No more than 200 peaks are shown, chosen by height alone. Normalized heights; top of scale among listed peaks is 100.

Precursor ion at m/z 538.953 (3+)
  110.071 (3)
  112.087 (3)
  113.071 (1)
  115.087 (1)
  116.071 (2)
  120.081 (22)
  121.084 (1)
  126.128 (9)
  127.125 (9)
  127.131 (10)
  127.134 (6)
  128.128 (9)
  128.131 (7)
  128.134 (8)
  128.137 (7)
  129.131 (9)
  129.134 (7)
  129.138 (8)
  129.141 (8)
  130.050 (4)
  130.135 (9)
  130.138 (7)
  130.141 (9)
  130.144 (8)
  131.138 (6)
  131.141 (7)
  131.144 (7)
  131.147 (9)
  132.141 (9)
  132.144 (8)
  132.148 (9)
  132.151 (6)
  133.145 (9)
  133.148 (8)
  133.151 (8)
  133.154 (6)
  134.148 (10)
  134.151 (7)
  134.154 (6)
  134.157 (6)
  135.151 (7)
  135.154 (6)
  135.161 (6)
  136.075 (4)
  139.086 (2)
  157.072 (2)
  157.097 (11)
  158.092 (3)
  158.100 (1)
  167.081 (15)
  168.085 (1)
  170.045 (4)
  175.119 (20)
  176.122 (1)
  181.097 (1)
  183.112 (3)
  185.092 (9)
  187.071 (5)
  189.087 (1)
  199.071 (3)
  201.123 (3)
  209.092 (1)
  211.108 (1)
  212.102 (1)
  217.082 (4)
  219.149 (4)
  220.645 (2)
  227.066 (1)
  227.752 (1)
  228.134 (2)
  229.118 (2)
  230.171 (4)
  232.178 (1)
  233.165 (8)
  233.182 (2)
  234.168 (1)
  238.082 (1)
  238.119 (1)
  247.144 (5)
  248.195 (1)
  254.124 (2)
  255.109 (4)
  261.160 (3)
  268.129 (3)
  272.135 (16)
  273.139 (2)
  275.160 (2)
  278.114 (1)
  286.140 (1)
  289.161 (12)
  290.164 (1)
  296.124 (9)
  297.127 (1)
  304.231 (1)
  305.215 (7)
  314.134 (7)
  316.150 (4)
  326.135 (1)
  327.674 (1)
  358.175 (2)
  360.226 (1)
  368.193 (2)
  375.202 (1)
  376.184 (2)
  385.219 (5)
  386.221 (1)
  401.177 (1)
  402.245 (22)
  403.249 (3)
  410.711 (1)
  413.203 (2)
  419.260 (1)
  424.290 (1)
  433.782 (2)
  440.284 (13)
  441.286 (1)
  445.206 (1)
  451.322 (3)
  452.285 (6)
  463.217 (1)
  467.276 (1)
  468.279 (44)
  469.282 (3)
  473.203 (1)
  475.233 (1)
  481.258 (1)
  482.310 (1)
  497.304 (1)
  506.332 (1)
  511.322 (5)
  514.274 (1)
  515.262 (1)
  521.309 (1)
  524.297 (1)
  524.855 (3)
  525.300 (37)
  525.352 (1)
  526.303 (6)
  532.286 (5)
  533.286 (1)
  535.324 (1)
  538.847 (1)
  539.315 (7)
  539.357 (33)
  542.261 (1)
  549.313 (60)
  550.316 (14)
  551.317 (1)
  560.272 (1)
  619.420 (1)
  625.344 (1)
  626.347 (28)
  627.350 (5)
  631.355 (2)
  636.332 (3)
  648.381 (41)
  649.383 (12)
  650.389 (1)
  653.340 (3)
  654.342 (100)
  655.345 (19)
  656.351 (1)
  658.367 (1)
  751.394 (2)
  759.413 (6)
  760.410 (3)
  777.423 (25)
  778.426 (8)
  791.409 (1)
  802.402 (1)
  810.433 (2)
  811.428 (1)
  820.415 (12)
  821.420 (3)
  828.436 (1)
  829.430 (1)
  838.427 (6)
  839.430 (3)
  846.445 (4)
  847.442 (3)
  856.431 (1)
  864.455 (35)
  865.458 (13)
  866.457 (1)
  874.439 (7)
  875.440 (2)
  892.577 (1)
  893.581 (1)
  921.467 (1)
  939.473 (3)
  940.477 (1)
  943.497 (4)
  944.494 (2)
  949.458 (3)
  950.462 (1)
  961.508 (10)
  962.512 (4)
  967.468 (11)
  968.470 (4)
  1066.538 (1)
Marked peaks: 112.09 imm(R-17) | 120.08 imm(F) | 121.08 imm(F) 13C | 126.13 reporter | 127.13 reporter | 127.13 reporter | 127.13 reporter | 128.13 reporter | 128.13 reporter | 128.13 reporter | 128.14 reporter | 129.13 reporter | 129.13 reporter | 129.14 reporter | 129.14 reporter | 130.14 reporter | 130.14 reporter | 130.14 reporter | 130.14 reporter | 131.14 reporter | 131.14 reporter | 131.14 reporter | 131.15 reporter | 132.14 reporter | 132.14 reporter | 132.15 reporter | 132.15 reporter | 133.15 reporter | 133.15 reporter | 133.15 reporter | 133.15 reporter | 134.15 reporter | 134.15 reporter | 134.15 reporter | 134.16 reporter | 135.15 reporter | 135.15 reporter | 135.16 reporter | 136.08 imm(Y) | 157.10 int(PS-28) | 158.09 y1-17 | 158.10 int(PS-28) 13C | 167.08 int(PS-18) | 168.09 int(PS-18) 13C | 175.12 y1 | 176.12 y1 13C | 185.09 int(PS) | 187.07 int(GE) | 189.09 int(SE-28) | 199.07 int(SE-18) | 201.12 int(EV-28) | 211.11 int(EV-18) | 217.08 int(SE) | 219.15 int(VF-28) | 228.13 int(IN) | 229.12 int(EV) | 233.17 int(FI-28) | 234.17 int(FI-28) 13C | 247.14 int(VF) | 261.16 int(FI) | 272.14 y2-17 | 273.14 y2-17 13C | 275.16 y4^2 | 289.16 y2 | 290.16 y2 13C | 296.12 int(EPS-18) | 297.13 int(EPS-18) 13C | 305.22 whole tag | 314.13 int(EPS) | 316.15 int(SEV) | 358.18 int(EVF-18) | 360.23 int(VFI) | 375.20 int(FIN) | 376.18 int(EVF) | 385.22 y3-17 | 386.22 y3-17 13C | 402.25 y3 | 403.25 y3 13C | 413.20 int(PSEV) | 440.28 a1 | 441.29 a1 13C | 463.22 int(SEVF) | 468.28 b1 | 469.28 b1 13C | 481.26 y8^2 | 497.30 a2 | 525.30 b2 | 526.30 b2 13C | 532.29 y4-17 | 533.29 y4-17 13C | 549.31 y4 | 550.32 y4 13C | 551.32 y4 13C2 | 560.27 int(PSEVF) | 626.35 a3 | 627.35 a3 13C | 631.36 y5-17 | 636.33 b3-18 | 648.38 y5 | 649.38 y5 13C | 650.39 y5 13C2 | 654.34 b3 | 655.35 b3 13C | 656.35 b3 13C2 | 751.39 b4 | 759.41 y6-18 | 760.41 y6-18 13C | 777.42 y6 | 778.43 y6 13C | 810.43 a5 | 820.42 b5-18 | 821.42 b5-18 13C | 838.43 b5 | 839.43 b5 13C | 846.45 y7-18 | 847.44 y7-18 13C | 864.46 y7 | 865.46 y7 13C | 866.46 y7 13C2 | 939.47 a6 | 940.48 a6 13C | 943.50 y8-18 | 944.49 y8-18 13C | 949.46 b6-18 | 950.46 b6-18 13C | 961.51 y8 | 962.51 y8 13C | 967.47 b6 | 968.47 b6 13C | 1066.54 b7
Peptide: [TMTpro]-YGEPSEVFINR
Match probability: 99%
Mods: a TMTpro tag on the N-terminus
Formula: C67[13C]7H112N16[15N]2O22
Bond coverage: 10 of 10
Protein: Paraspeckle component 1 (PSPC1, Q8WXF1)
Taxon: Homo sapiens
Precursor neutral mass: 1613.837 Da

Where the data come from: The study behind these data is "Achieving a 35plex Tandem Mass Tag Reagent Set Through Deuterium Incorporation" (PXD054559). Source organism: Homo sapiens. Peptides were produced with trypsin as the protease. How were the ions fragmented? By HCD.